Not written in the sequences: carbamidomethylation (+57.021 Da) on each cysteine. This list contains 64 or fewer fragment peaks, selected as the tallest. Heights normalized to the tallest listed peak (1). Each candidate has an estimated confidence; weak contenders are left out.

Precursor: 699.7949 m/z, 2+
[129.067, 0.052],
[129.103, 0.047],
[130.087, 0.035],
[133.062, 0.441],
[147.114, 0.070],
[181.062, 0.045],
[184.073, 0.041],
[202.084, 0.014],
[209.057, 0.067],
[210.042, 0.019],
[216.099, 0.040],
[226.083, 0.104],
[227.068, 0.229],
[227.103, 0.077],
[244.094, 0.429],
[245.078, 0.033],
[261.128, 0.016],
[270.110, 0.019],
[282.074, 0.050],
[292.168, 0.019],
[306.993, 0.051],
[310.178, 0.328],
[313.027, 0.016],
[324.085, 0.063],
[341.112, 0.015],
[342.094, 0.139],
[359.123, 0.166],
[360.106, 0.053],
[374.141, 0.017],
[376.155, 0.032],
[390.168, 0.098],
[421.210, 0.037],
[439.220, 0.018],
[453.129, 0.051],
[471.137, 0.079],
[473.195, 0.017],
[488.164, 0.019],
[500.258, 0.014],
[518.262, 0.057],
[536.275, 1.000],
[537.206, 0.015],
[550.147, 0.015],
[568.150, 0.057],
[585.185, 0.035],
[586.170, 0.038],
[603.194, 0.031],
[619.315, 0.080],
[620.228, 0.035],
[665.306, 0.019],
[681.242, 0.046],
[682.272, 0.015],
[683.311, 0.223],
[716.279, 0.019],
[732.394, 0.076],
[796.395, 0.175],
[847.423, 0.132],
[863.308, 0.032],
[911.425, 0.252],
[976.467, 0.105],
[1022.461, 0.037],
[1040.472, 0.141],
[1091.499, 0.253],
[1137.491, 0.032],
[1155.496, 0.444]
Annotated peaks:
147.114 → y1
310.178 → y2
439.220 → y3
536.275 → y4
683.311 → y5
796.395 → y6
911.425 → y7
1040.472 → y8
1155.496 → y9
244.094 → b2
359.123 → b3
488.164 → b4
603.194 → b5
716.279 → b6
863.308 → b7
129.103 → y1-H2O
130.087 → y1-NH3
292.168 → y2-H2O
421.210 → y3-H2O
518.262 → y4-H2O
619.315 → y5-CH4SO
665.306 → y5-H2O
732.394 → y6-CH4SO
847.423 → y7-CH4SO
976.467 → y8-CH4SO
1022.461 → y8-H2O
1091.499 → y9-CH4SO
1137.491 → y9-H2O
226.083 → b2-H2O
227.068 → b2-NH3
341.112 → b3-H2O
342.094 → b3-NH3
471.137 → b4-NH3
585.185 → b5-H2O
586.170 → b5-NH3
216.099 → a2
227.103 → int. PE
245.078 → int. DE
261.128 → int. LM[+15.9949]
360.106 → int. DED
374.141 → int. M[+15.9949]PE
376.155 → int. DLM[+15.9949]
390.168 → int. PEY
537.206 → int. M[+15.9949]PEY
Sequences that fit: {"DQDEDLM[+15.9949]PEYK": 0.99}
Modified residues: oxidation on M7
Monoisotopic mass: 1397.5657 Da
Explained intensity: 82%
Backbone bonds with an ion: 9 of 10
Organism: Homo sapiens
Measured neutral mass: 1397.575 Da

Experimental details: This one is from Homo sapiens. Digestion protease: trypsin. For these spectra the fragmentation method was HCD.